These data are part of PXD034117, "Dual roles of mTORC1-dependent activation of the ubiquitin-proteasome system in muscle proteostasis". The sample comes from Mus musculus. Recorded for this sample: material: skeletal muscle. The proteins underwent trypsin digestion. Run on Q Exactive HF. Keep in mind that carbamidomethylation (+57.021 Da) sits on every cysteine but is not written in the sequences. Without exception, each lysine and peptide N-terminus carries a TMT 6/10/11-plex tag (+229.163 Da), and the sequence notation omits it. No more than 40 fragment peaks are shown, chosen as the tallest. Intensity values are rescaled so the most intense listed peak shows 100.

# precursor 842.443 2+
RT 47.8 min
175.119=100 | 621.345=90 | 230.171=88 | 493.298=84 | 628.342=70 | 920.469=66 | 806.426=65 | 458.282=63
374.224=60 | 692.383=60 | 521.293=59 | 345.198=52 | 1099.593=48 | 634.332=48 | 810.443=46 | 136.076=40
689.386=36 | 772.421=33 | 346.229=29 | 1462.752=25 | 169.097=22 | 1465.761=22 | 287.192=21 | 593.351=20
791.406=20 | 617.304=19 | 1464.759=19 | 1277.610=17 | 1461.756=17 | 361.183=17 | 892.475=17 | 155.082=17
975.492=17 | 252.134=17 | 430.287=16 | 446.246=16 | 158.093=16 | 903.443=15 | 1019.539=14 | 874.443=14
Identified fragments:
y1+ 175.119
y5+ 634.332
b1+ 287.192
b2+ 374.224
b3+ 521.293
b5+ 689.386
y1-NH3+ 158.093
y5-NH3+ 617.304
y10-CH4SO+ 1099.593
b6-CH4SO+ 772.421
a2+ 346.229
a3+ 493.298
precursor-CH4SO++ 810.443
imm Y 136.076
whole tag 230.171
Interpretation: GSFPAM[+15.9949]ITPAYQR (99%)
Chemical formula: C73[13C]4H119N18[15N]O21S
Theoretical neutral mass: 1682.8653 Da
Explained intensity: 48%
Bond coverage: 6 of 12
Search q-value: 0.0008
Protein match: Nebulin-related-anchoring protein (Nrap, Q80XB4)
Protein positions: 166-178
Neutral mass: 1682.871 Da